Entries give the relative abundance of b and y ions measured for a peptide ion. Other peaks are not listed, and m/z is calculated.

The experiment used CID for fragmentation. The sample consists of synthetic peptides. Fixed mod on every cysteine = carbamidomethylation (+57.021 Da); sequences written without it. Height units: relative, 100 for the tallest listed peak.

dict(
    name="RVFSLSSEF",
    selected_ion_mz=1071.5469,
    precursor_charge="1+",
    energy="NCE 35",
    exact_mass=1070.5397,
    mzs=[403.245,469.193,490.277,603.361,690.393,777.425,906.468],
    intensities=[4,1,4,6,5,14,100],
    ion=["b(3)","y(4)","b(4)","b(5)","b(6)","b(7)","b(8)"]
)

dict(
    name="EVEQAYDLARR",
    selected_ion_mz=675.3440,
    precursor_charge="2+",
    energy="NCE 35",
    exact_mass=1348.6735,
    mzs=[229.118,331.220,358.161,397.219,402.257,432.738,486.219,496.767,515.341,557.257,561.289,588.288,610.823,630.368,720.320,793.432,835.347,864.469,1175.569],
    intensities=[3,1,2,2,2,5,3,52,100,10,14,1,60,7,4,5,13,3,19],
    ion=["b(2)","y(2)","b(3)","y(6)^2","y(3)","y(7)^2","b(4)","y(8)^2","y(4)","b(5)","y(9)^2","b(10)^2","y(10)^2","y(5)","b(6)","y(6)","b(7)","y(7)","b(10)"]
)

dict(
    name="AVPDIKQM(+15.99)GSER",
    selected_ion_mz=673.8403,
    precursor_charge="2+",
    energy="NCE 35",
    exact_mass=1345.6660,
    mzs=[448.215,482.748,496.277,588.788,595.250,638.322,723.309,851.404,964.488,1176.568],
    intensities=[3,19,3,100,3,3,9,6,4,8],
    ion=["y(4)","y(8)^2","b(5)","y(10)^2","y(5)","y(11)^2","y(6)","y(7)","y(8)","y(10)"]
)

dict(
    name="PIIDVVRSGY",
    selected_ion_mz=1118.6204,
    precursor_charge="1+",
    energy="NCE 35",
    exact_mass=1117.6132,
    mzs=[439.255,482.236,538.324,581.304,637.392,680.373,793.493,795.400,880.525,908.484,937.547,1021.568],
    intensities=[10,3,8,4,5,100,21,7,5,3,11,2],
    ion=["b(4)","y(4)","b(5)","y(5)","b(6)","y(6)","b(7)","y(7)","b(8)","y(8)","b(9)","y(9)"]
)

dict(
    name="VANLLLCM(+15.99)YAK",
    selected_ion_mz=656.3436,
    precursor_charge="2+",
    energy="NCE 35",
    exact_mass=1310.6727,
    mzs=[218.150,285.156,381.213,398.240,511.324,528.249,571.291,606.809,624.408,688.279,784.439,801.363,914.447,931.474,1027.531,1094.537,1141.574,1165.574],
    intensities=[3,12,9,21,35,14,17,3,41,74,4,100,62,4,9,8,6,26],
    ion=["y(2)","b(3)","y(3)","b(4)","b(5)","y(4)","y(9)^2","y(10)^2","b(6)","y(5)","b(7)","y(6)","y(7)","b(8)","y(8)","b(9)","y(9)","b(10)"]
)

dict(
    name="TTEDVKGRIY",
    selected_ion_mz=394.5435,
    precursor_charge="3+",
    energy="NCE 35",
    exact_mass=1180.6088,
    mzs=[203.103,318.695,368.229,425.743,447.172,490.264,508.288,540.788,546.241],
    intensities=[8,1,100,2,20,37,3,26,15],
    ion=["b(2)","y(5)^2","y(6)^2","y(7)^2","b(4)","y(8)^2","y(4)","y(9)^2","b(5)"]
)

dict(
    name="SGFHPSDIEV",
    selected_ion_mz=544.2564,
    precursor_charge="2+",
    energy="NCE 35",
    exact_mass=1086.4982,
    mzs=[247.129,360.213,421.196,429.188,472.230,485.717,526.241,659.325,728.300,841.384,970.427],
    intensities=[5,1,8,7,3,100,12,5,6,33,46],
    ion=["y(2)","y(3)","b(8)^2","b(4)","y(8)^2","b(9)^2","b(5)","y(6)","b(7)","b(8)","b(9)"]
)

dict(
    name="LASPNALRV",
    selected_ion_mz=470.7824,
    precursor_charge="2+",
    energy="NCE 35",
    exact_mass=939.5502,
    mzs=[185.128,272.160,274.187,286.679,335.206,378.722,387.271,412.243,414.240,458.309,483.256,554.293,572.352,667.377,669.404,756.436,823.478,827.473],
    intensities=[19,19,8,26,29,100,10,19,4,13,2,3,3,4,43,43,2,3],
    ion=["b(2)","b(3)","y(2)","y(5)^2","y(6)^2","y(7)^2","y(3)","b(8)^2","y(8)^2","y(4)","b(5)","b(6)","y(5)","b(7)","y(6)","y(7)","b(8)","y(8)"]
)

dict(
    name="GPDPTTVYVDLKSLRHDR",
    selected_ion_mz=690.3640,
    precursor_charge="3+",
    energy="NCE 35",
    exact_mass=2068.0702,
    mzs=[270.108,468.209,512.804,569.257,570.318,619.852,668.325,701.383,750.918,801.442,851.965,900.492,947.987,958.005,1024.601,1045.484],
    intensities=[13,3,15,3,4,5,5,19,13,28,19,100,18,63,1,3],
    ion=["b(3)","b(5)","y(8)^2","b(6)","y(9)^2","y(10)^2","b(7)","y(11)^2","y(12)^2","y(13)^2","y(14)^2","y(15)^2","b(17)^2","y(16)^2","y(8)","b(10)"]
)

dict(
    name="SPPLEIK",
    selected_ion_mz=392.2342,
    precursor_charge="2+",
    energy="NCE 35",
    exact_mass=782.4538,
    mzs=[147.113,185.092,260.197,300.192,348.718,502.324,524.271,599.376,637.356],
    intensities=[1,23,13,20,19,3,11,100,2],
    ion=["y(1)","b(2)","y(2)","y(5)^2","y(6)^2","y(4)","b(5)","y(5)","b(6)"]
)

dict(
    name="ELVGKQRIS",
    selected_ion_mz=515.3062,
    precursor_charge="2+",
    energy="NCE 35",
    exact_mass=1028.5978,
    mzs=[219.134,243.134,316.198,328.192,342.202,344.709,375.235,394.243,399.224,406.243,450.785,462.785,503.294,527.319,631.389,655.377,688.410,787.478,811.478,900.562,924.562],
    intensities=[3,21,6,3,10,24,13,95,6,33,47,100,62,4,16,9,86,33,6,2,3],
    ion=["y(2)","b(2)","y(5)^2","b(6)^2","b(3)","y(6)^2","y(3)","y(7)^2","b(4)","b(7)^2","y(8)^2","b(8)^2","y(4)","b(5)","y(5)","b(6)","y(6)","y(7)","b(7)","y(8)","b(8)"]
)

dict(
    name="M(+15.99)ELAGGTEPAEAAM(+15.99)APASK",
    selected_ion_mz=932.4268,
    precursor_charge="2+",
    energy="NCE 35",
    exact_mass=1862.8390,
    mzs=[402.235,461.206,473.272,518.228,530.261,575.249,620.307,645.306,673.816,676.297,691.344,702.327,737.846,762.381,805.340,858.909,891.424,902.392,962.461,973.430,1059.514,1102.472,1173.509,1188.557,1244.546,1289.604,1346.626,1391.582,1403.647,1462.619,1474.684,1630.709,1717.741],
    intensities=[16,2,8,2,2,1,7,2,5,3,11,3,1,15,21,3,12,5,2,4,100,7,5,19,3,8,7,5,10,12,1,1,1],
    ion=["y(4)","b(4)","y(5)","b(5)","y(11)^2","b(6)","y(6)","y(13)^2","y(14)^2","b(7)","y(7)","y(15)^2","y(16)^2","y(8)","b(8)","y(18)^2","y(9)","b(9)","y(10)","b(10)","y(11)","b(11)","b(12)","y(12)","b(13)","y(13)","y(14)","b(14)","y(15)","b(15)","y(16)","b(17)","b(18)"]
)

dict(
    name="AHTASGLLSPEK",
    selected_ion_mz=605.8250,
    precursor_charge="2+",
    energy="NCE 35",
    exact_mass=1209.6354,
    mzs=[209.103,263.124,276.155,310.151,343.708,372.219,373.208,381.188,419.725,451.253,460.240,468.220,525.242,532.772,570.306,573.324,638.326,686.408,743.430,751.410,830.462,838.442,901.499,1002.547,1064.537],
    intensities=[47,7,7,13,27,7,27,7,7,13,33,20,27,20,67,60,13,20,40,47,40,27,53,100,13],
    ion=["b(2)","b(6)^2","y(2)","b(3)","y(6)^2","y(7)^2","y(3)","b(4)","b(9)^2","y(9)^2","y(4)","b(5)","b(6)","b(11)^2","y(11)^2","y(5)","b(7)","y(6)","y(7)","b(8)","y(8)","b(9)","y(9)","y(10)","b(11)"]
)

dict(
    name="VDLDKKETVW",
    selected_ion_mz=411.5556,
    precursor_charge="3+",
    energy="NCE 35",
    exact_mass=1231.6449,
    mzs=[205.097,215.103,304.166,328.187,350.205,395.727,405.213,443.214,453.240,465.251,509.782,514.785,534.256,567.295,929.494],
    intensities=[23,22,6,3,2,28,12,5,27,2,62,45,1,100,3],
    ion=["y(1)","b(2)","y(2)","b(3)","b(6)^2","y(6)^2","y(3)","b(4)","y(7)^2","b(8)^2","y(8)^2","b(9)^2","y(4)","y(9)^2","b(8)"]
)